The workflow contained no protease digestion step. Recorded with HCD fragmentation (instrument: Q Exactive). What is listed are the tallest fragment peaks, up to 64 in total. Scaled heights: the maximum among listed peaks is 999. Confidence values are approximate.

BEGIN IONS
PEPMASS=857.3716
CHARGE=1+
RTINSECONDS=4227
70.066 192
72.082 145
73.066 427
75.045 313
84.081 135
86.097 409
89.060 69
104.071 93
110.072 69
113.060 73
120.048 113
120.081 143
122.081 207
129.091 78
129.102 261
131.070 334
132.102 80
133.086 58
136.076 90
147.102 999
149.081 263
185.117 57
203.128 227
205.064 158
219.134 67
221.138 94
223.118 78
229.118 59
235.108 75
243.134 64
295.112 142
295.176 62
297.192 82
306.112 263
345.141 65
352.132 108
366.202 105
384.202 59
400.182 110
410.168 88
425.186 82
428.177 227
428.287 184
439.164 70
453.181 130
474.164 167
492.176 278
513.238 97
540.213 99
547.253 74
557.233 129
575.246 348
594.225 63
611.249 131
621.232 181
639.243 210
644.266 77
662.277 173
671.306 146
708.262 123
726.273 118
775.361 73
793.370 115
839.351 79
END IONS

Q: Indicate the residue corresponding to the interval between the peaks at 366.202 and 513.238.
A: Delta = 147.036; match: methionine (M) with oxidation (residue mass 147.035).

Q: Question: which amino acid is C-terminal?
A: Leucine or isoleucine (L/I).

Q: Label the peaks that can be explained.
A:
132.102: y1 +L
219.134: y2 +S
366.202: y3 +F
513.238: y4 +M(ox)
671.306: y6 +TG
345.141: b4
492.176: b5 +M(ox)
639.243: b6 +F
726.273: b7 +S
428.177: b5-CH4SO
474.164: b5-H2O
575.246: b6-CH4SO
621.232: b6-H2O
662.277: b7-CH4SO
708.262: b7-H2O
611.249: a6
793.370: parent-CH4SO
306.112: internal-TGM(ox)
352.132: internal-GM(ox)F
439.164: internal-GM(ox)FS
453.181: internal-TGM(ox)F
86.097: immonium L/I
120.081: immonium F

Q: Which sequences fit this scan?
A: GETGM(ox)FSL (prob. 0.99)

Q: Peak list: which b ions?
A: b4, b5, b6 and b7.